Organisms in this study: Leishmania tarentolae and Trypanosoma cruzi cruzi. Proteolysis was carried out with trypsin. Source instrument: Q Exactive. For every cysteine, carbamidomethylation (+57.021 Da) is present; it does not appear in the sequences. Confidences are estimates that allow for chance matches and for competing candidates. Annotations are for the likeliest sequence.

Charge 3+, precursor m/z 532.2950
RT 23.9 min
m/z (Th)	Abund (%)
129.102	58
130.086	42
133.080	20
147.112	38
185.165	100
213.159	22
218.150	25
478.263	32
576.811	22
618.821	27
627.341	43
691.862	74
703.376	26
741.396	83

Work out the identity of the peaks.
mz,ion
147.112,y1
218.150,y2
478.263,y4
703.376,y6
627.341,y10++
691.862,y11++
741.396,y12++
213.159,b2
129.102,y1-H2O
130.086,y1-NH3
618.821,y10-NH3++
185.165,a2

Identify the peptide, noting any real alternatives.
1) IVEHKREPQPYAK (confidence 99%)

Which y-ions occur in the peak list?
y1, y2, y4, y6, y10, y11 and y12.